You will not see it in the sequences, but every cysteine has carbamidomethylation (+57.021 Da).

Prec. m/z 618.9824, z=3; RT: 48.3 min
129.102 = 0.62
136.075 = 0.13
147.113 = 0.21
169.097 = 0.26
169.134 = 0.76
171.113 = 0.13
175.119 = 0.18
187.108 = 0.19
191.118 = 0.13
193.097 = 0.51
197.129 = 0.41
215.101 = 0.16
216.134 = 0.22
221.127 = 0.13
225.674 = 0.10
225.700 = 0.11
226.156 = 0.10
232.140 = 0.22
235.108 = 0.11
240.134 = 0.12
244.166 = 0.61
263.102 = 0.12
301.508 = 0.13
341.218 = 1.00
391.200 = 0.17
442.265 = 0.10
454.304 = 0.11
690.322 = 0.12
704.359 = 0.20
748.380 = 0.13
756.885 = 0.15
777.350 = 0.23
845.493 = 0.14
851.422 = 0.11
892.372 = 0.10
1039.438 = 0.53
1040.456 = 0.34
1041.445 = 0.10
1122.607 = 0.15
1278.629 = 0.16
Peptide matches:
1) VDFSKPAASTFDFTPPK: 99%
Modifications: none
Calculated monoisotopic mass: 1853.9200 Da
Intensity explained: 39%
Bonds covered: 8 of 16
Measured neutral mass: 1853.925 Da
Order taken from the database: V1-D2, F3-K5, P6-T10, D12-F13
Peak labels: y1-H2O at 129.102; y1 at 147.113; y3 2+ at 171.113; a2 at 187.108; b2 at 215.101; y2-H2O at 226.156; internal PAA at 240.134; y2 at 244.166; y3 at 341.218; y4 at 442.265; y6 at 704.359; y7 at 851.422; y12 at 1278.629

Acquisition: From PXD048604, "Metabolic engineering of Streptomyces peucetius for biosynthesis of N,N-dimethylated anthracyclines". Sample: Streptomyces peucetius subsp. caesius. Cleavage enzyme: trypsin. Peptides were fragmented with HCD and the spectra were recorded on Q Exactive HF.